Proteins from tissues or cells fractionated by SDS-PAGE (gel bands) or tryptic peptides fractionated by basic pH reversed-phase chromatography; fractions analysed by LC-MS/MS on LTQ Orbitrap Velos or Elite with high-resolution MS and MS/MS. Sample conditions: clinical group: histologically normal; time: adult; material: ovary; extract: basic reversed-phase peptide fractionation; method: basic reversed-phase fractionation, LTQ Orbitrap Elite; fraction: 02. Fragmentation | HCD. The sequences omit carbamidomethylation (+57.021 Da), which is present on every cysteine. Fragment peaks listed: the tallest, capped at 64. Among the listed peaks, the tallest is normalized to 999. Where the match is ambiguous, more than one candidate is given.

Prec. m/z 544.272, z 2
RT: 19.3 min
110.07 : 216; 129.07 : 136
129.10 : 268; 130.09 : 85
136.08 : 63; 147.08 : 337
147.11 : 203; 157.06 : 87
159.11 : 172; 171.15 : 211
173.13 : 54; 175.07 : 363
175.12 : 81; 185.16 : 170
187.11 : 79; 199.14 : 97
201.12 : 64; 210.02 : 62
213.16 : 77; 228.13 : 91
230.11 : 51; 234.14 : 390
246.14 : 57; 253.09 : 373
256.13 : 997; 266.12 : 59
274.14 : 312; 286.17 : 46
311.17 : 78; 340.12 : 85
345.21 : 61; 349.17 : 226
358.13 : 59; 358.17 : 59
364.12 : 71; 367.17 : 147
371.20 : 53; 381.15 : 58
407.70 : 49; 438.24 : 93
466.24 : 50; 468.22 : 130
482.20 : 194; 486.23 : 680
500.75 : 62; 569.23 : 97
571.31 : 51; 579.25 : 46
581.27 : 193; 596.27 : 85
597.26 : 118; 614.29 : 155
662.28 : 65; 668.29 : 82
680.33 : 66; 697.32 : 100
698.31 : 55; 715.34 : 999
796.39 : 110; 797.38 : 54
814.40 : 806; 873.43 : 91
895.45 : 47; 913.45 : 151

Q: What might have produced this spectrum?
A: SSVVTQHDSK [0.99]

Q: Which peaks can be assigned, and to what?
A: imm. H (110.07), y1-H2O (129.10), y1-NH3 (130.09), a2 (147.08), y1 (147.11), b2-H2O (157.06), internal-SV-CO (159.11), internal-VV-CO (171.15), internal-VT-CO (173.13), b2 (175.07), internal-SV (187.11), internal-VV (199.14), internal-VT (201.12), internal-TQ (230.11), y2 (234.14), a3 (246.14), internal-HD (253.09), b3-H2O (256.13), internal-QH (266.12), b3 (274.14), internal-SVV (286.17), internal-HDS (340.12), y3 (349.17), y6++ (358.17), internal-TQH (367.17), internal-QHD (381.15), y7++ (407.70), internal-VTQH (466.24), y4-H2O (468.22), internal-TQHD (482.20), y4 (486.23), y9++ (500.75), y5-H2O (596.27), y5-NH3 (597.26), y5 (614.29), y6-H2O (697.32), y6-NH3 (698.31), y6 (715.34), y7-H2O (796.39), y7-NH3 (797.38), y7 (814.40)

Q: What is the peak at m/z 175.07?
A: The peak at m/z 175.07 comes from b2, that is, the first 2 residues (SS), charge 1+.